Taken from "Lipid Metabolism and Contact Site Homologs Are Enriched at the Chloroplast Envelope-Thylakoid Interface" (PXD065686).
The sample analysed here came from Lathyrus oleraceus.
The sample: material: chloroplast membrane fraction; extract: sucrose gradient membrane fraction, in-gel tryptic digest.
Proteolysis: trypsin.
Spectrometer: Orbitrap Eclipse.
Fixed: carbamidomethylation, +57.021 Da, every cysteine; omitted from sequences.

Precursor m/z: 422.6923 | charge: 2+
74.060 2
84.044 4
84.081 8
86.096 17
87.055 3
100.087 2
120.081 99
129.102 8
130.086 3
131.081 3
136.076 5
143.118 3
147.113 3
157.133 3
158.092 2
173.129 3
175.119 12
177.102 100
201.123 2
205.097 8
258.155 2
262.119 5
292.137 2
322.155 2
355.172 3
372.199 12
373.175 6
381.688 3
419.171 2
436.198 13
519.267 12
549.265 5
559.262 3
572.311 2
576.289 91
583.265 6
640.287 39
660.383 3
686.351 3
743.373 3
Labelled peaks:
m/z 175.119: y1
m/z 322.155: y2
m/z 436.198: y3
m/z 583.265: y4
m/z 292.137: y4 2+
m/z 640.287: y5
m/z 205.097: b2
m/z 262.119: b3
m/z 158.092: y1-NH3
m/z 258.155: y2-CH4SO
m/z 372.199: y3-CH4SO
m/z 419.171: y3-NH3
m/z 519.267: y4-CH4SO
m/z 576.289: y5-CH4SO
m/z 177.102: a2
m/z 87.055: imm(N)
m/z 120.081: imm(F)
First choice: GFGFNM(ox)R [99%]
Chemical formula: C37H53N11O10S; Monoisotopic mass: 843.3698 Da; Error: +0.3 ppm; Backbone bonds with an ion: 5 of 6; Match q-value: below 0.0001; Measured neutral mass: 843.370 Da; Residues the ladder does not order: G1-F2